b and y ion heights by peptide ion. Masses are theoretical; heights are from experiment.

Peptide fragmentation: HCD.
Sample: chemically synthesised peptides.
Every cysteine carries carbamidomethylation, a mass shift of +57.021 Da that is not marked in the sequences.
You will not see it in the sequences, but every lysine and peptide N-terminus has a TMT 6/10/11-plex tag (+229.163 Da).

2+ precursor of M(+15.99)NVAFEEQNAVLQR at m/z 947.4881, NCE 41
175.1190,100 <y1>
303.1775,21 <y2>
377.2056,14 <b1>
416.2616,26 <y3>
491.2485,15 <b2>
515.3300,17 <y4>
586.3671,21 <y5>
590.3170,12 <b3>
661.3541,22 <b4>
700.4100,15 <y6>
808.4225,12 <b5>
828.4686,35 <y7>
937.4651,8 <b6>
957.5112,29 <y8>
1066.5077,3 <b7>
1086.5538,15 <y9>
1194.5663,1 <b8>
1233.6222,17 <y10>
1304.6593,25 <y11>
1403.7278,8 <y12>
1517.7706,12 <y13>

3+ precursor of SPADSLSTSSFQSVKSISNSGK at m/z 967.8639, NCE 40
317.2022,87 <b1>
376.2757,59 <y1>
433.2972,23 <y2>
485.2921,9 <b3>
520.3292,29 <y3>
600.3190,100 <b4>
634.3721,18 <y4>
639.8927,17 <y8^2>
687.3511,39 <b5>
689.4269,7 <y9^2>
721.4042,61 <y5>
732.9429,12 <y10^2>
796.9722,5 <y11^2>
800.4351,31 <b6>
834.4882,19 <y6>
870.5065,9 <y12^2>
887.4672,21 <b7>
914.0225,12 <y13^2>
921.5203,54 <y7>
957.5385,5 <y14^2>
988.5148,10 <b8>
991.0358,14 <b15^2>
1034.5518,11 <b16^2>
1051.5784,12 <y16^2>
1075.5469,11 <b9>
1134.6099,9 <b18^2>
1151.6364,6 <y18^2>
1162.5789,11 <b10>
1278.7782,19 <y8>
1464.8787,9 <y10>

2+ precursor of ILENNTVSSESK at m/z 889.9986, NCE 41
343.2543,100 <b1>
376.2757,26 <y1>
456.3383,42 <b2>
463.3078,38 <y2>
585.3809,31 <b3>
592.3503,10 <y3>
679.3824,14 <y4>
699.4238,16 <b4>
766.4144,28 <y5>
813.4668,17 <b5>
865.4828,9 <y6>
914.5145,12 <b6>
966.5305,5 <y7>
1013.5829,4 <b7>
1080.5735,3 <y8>
1100.6149,2 <b8>
1194.6163,3 <y9>
1316.6896,1 <b10>
1323.6589,2 <y10>
1436.7430,2 <y11>

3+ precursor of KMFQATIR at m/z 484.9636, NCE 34
175.1190,100 <y1>
288.2030,7 <y2>
294.2177,26 <b1^2>
359.7379,21 <b2^2>
389.2507,8 <y3>
433.2721,30 <b3^2>
460.2878,13 <y4>
497.3014,49 <b4^2>
532.8200,54 <b5^2>
583.3438,72 <b6^2>
588.3464,13 <y5>
639.8859,28 <b7^2>
735.4148,15 <y6>
866.4553,13 <y7>

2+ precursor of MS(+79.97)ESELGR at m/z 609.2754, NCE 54
175.1190,100 <y1>
232.1404,19 <y2>
345.2245,29 <y3>
361.2107,33 <b1>
474.2671,6 <y4>
561.2991,12 <y5>

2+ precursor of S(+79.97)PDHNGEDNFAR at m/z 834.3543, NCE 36
175.1190,100 <y1>
246.1561,8 <y2>
393.2245,10 <y3>
397.1686,26 <b1>
507.2674,92 <y4>
609.2483,8 <b3>
622.2944,21 <y5>
808.3584,21 <y7>
922.4013,17 <y8>
1059.4602,73 <y9>
1174.4872,8 <y10>
1271.5399,28 <y11>

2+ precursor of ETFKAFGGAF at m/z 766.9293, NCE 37
166.0863,12 <y1>
237.1234,5 <y2>
351.1663,2 <y4>
359.2128,58 <b1>
460.2605,37 <b2>
518.3156,70 <b5^2>
591.8498,60 <b6^2>
607.3289,35 <b3>
620.3605,63 <b7^2>
648.8713,100 <b8^2>
684.3898,49 <b9^2>
926.5297,26 <y7>
964.5868,10 <b4>
1035.6239,6 <b5>
1073.5981,16 <y8>
1174.6458,29 <y9>
1239.7137,2 <b7>

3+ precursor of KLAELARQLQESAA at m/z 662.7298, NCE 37
161.0921,73 <y2>
248.1241,13 <y3>
294.2177,69 <b1^2>
350.7597,56 <b2^2>
377.1667,4 <y4>
386.2783,62 <b3^2>
450.7996,100 <b4^2>
505.2253,2 <y5>
507.3416,52 <b5^2>
542.8602,44 <b6^2>
587.4281,15 <b1>
620.9107,46 <b7^2>
684.9400,17 <b8^2>
700.5121,4 <b2>
741.4821,23 <b9^2>
771.5493,4 <b3>
805.5114,42 <b10^2>
870.0327,46 <b11^2>
900.5919,13 <b4>
902.4690,6 <y8>
913.5486,29 <b12^2>
949.0672,4 <b13^2>
973.5061,10 <y9>
1013.6760,4 <b5>
1084.7130,4 <b6>
1086.5902,13 <y10>
1215.6328,13 <y11>
1286.6699,12 <y12>
1399.7540,8 <y13>

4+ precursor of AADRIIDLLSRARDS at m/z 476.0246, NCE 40
106.0499,1 <y1>
301.2073,6 <b1>
302.6617,1 <y5^2>
322.1899,14 <b4^2>
372.2444,8 <b2>
377.1779,1 <y3>
378.7319,4 <b5^2>
402.7198,1 <y7^2>
435.2740,5 <b6^2>
448.2150,7 <y4>
459.2618,30 <y8^2>
472.2757,12 <y12^3>
485.2945,3 <b11^3>
487.2714,25 <b3>
492.7874,100 <b7^2>
516.7753,8 <y9^2>
534.2971,1 <y14^3>
549.3295,17 <b8^2>
573.3173,11 <y10^2>
599.3495,2 <b14^3>
605.8715,2 <b9^2>
629.8593,5 <y11^2>

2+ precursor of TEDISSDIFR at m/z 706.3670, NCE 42
175.1190,88 <y1>
322.1874,17 <y2>
331.2179,18 <b1>
435.2714,95 <y3>
460.2605,17 <b2>
550.2984,5 <y4>
575.2874,100 <b3>
637.3304,5 <y5>
688.3715,21 <b4>
724.3624,8 <y6>
775.4035,9 <b5>
837.4465,36 <y7>
862.4355,4 <b6>
952.4734,8 <y8>
977.4625,58 <b7>
1081.5160,5 <y9>
1090.5465,3 <b8>